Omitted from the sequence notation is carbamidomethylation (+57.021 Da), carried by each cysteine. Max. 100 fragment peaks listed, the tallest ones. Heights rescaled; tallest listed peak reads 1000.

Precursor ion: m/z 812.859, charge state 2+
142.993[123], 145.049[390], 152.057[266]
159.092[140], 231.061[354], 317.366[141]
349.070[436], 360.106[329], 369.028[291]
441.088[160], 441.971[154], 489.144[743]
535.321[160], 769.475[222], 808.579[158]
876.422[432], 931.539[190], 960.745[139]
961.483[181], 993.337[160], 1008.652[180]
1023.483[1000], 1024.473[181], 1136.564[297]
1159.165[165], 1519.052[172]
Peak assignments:
- b2, 231.06
- b3, 360.11
- b4, 489.14
- y8, 876.42
- y9, 1023.48
- y10, 1136.56
Interpretation: N[Deamidated]DEELFNNTSQANK, very likely, 85%
Mods: deamidation on N1; Formula: C66H101N19O29; Theoretical neutral mass: 1623.7013 Da; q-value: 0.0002

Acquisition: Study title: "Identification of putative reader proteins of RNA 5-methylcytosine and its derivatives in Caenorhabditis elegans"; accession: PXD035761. Sample source (organism): Caenorhabditis elegans. Conditions of this sample: material: whole worm lysate, RNA bait pulldown; time: gravid adult; medium: NGM plates with E. coli HB101. Proteins were cut into peptides with trypsin. Instrument of acquisition: Q Exactive. Where isotope peaks gave a fragment's charge, it was converted to its singly charged m/z.